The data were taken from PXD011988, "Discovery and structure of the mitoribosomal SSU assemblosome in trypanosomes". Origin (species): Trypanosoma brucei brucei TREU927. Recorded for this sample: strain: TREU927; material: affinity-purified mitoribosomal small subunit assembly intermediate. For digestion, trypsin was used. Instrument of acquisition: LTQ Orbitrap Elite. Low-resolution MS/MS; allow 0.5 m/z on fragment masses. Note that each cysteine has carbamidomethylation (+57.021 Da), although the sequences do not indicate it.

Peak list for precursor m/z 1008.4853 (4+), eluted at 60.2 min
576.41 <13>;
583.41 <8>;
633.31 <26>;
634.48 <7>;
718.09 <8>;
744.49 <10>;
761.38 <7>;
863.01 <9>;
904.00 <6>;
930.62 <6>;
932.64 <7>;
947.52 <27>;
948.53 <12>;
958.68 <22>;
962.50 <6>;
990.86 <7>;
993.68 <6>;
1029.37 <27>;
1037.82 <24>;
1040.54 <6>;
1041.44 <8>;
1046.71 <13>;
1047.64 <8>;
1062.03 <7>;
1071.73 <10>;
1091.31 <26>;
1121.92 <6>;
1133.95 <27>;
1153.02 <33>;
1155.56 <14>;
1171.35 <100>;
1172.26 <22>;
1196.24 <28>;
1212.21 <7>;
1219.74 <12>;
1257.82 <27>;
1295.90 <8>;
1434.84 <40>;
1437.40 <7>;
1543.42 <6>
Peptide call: NFPDNRFDGGQLKPESEAAPAVPFSAELVWQGEANDK
Posterior probability: 0.90
Theoretical neutral mass: 4029.9133 Da
Precursor error: -0.3 ppm
Organism: Trypanosoma brucei
Order not shown by the fragments: N1-R6, F7-A19, P20-A21, F24-L28, E33-K37
Assignments:
ion	m/z
b22^2+	1171.35
b32^3+	1153.02
b31^3+	1133.95
y8	947.52
y6	633.31
b19^2+	1037.82
y5	576.41
y9	1046.71
b23^2+	1219.74
y8 M+1	948.53
b6	744.49
y9 M+1	1047.64
y6 M+1	634.48
y7	761.38
b21^2+	1121.92